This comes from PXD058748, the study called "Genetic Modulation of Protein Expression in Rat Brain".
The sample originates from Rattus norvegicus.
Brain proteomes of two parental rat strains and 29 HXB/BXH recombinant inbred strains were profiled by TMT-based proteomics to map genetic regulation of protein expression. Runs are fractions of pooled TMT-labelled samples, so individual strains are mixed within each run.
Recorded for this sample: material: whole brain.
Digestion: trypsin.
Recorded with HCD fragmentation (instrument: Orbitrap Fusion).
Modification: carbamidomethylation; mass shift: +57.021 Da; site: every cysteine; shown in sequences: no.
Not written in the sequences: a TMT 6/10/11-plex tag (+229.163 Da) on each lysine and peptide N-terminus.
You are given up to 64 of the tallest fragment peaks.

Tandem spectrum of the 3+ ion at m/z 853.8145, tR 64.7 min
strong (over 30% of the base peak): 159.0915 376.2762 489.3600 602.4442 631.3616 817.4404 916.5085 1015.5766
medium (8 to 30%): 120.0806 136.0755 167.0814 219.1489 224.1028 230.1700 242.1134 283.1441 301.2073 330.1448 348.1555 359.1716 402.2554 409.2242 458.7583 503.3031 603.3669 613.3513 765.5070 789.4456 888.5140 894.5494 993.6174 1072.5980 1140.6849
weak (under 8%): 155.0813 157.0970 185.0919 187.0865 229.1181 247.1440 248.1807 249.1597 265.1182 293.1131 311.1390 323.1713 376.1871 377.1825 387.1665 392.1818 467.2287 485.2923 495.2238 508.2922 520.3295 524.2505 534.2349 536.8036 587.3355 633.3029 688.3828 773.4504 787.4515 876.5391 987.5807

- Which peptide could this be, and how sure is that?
  ATTQWVVGPSYFVEYLIK (0.99)

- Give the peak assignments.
  120.0806  imm F
136.0755  imm Y
155.0813  internal GP
157.0970  internal VG
159.0915  imm W
167.0814  internal PS-H2O
185.0919  internal PS
219.1489  internal FV-CO
224.1028  internal GPS-H2O
229.1181  internal VE
230.1700  tag ion
242.1134  internal GPS
247.1440  internal FV
265.1182  internal EY-CO
283.1441  internal YF-CO
293.1131  internal EY
301.2073  b1
311.1390  internal YF
330.1448  internal PSY-H2O
348.1555  internal PSY
376.1871  internal FVE
376.2762  y1
392.1818  internal VEY
402.2554  b2
485.2923  b3-H2O
489.3600  y2
495.2238  internal PSYF
503.3031  b3
602.4442  y3
603.3669  a4
613.3513  b4-H2O
631.3616  b4
765.5070  y4
789.4456  a5
817.4404  b5
876.5391  y5-H2O
888.5140  a6
894.5494  y5
916.5085  b6
987.5807  a7
993.6174  y6
1015.5766  b7
1072.5980  b8
1140.6849  y7

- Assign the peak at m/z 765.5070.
  The signal at m/z 765.5070 corresponds to y4, namely the last 4 residues (YLIK), charge 1+.

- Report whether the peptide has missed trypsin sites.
  Missed cleavages: none.

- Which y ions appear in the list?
  y1, y2, y3, y4, y5, y6 and y7.

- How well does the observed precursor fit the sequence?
  Taking 853.8136 as the calculated m/z, the error equals +1.0 ppm.